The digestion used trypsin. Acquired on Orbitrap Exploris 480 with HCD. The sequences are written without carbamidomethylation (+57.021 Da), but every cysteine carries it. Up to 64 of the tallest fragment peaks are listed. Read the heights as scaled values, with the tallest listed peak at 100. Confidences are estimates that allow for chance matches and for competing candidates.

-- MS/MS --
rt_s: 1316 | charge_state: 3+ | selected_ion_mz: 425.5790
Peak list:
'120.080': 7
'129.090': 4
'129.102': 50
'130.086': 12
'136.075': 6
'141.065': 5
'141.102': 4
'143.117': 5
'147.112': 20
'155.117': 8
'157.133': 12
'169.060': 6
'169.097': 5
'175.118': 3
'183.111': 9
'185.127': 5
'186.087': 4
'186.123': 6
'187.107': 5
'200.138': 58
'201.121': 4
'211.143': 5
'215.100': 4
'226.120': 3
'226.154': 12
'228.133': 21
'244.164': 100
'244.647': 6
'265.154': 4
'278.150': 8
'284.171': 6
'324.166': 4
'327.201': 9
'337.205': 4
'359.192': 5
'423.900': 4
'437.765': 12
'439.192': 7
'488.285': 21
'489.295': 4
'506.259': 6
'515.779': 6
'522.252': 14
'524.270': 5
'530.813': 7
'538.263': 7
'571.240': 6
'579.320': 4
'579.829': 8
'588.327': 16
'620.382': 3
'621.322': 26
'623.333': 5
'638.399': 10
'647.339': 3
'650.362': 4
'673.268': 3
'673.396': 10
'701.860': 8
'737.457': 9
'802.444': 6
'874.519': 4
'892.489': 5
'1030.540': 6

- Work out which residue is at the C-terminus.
  Lysine, i.e. K.

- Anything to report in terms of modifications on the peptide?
  No reportable modification.

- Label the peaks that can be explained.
  y1 +K 147.11, y2 +H 284.17, y6 638.40, y7 +V 737.46, y8 +H 874.52, y8++ 437.77, y10++ +SV 530.81, y11++ +D 588.33, b2 +VD 215.10, b5 +SVH 538.26, y1-H2O 129.10, y1-NH3 130.09, y11-H2O++ 579.32, a2 187.11

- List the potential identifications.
  VDSVHVAVLAHK
ID confidence: 0.99
Alternatives: none

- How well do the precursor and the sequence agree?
  Computed m/z 425.5787, giving +0.7 ppm error.